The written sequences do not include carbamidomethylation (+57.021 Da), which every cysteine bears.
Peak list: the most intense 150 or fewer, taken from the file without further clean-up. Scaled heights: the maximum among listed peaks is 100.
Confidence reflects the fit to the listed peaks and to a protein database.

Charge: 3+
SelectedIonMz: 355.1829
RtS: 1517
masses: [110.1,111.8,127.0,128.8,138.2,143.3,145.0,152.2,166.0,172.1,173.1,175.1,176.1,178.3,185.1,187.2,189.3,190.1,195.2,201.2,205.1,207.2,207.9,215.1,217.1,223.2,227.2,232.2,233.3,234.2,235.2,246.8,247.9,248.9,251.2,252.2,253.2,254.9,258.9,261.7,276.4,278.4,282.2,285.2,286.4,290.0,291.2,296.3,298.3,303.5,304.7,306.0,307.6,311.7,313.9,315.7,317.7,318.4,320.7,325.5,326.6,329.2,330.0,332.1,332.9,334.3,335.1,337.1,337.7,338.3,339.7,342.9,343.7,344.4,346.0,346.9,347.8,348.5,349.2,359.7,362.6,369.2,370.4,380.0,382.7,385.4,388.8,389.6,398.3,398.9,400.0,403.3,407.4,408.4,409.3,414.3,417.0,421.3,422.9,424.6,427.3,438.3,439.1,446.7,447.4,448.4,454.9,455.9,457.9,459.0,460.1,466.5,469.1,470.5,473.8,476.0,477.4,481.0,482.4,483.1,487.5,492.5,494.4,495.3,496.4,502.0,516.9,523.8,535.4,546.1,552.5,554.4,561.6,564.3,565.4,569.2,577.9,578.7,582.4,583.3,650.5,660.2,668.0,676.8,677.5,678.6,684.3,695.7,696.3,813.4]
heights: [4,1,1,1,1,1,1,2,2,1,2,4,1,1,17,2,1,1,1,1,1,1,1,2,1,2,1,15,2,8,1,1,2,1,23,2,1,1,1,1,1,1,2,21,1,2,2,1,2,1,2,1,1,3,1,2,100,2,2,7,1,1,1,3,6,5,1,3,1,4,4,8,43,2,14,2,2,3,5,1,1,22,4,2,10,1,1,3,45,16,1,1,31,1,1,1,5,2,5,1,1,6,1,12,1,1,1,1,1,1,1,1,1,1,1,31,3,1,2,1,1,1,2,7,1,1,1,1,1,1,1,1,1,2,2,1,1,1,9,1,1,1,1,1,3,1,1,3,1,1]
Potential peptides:
- LHEDSIHGR	99%
PTMs: none
Calculated monoisotopic mass: 1062.5207 Da
Intensity explained: 53%
Bond coverage: 8 of 8
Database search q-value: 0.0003
Taxon: Phaseolus vulgaris
Assignments: 317.7 y(8)^3, 398.3 y(7)-H2O^2, 476.0 y(8)^2, 407.4 y(7)^2, 251.2 b(2), 369.2 y(3), 285.2 y(5)^2, 232.2 y(2), 582.4 b(5), 342.9 y(6)^2, 495.3 b(4), 417.0 b(7)^2, 370.4 y(3) M+1, 175.1 y(1), 110.1 imm(H), 564.3 b(5)-H2O, 223.2 a(2), 583.3 b(5) M+1, 496.4 b(4) M+1

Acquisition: Recorded for this sample: material: root nodule bacteroids. Digestion was done with trypsin. Instrument = LTQ Orbitrap; fragmentation = CID. The fragment scans are low resolution (about ±0.5 m/z).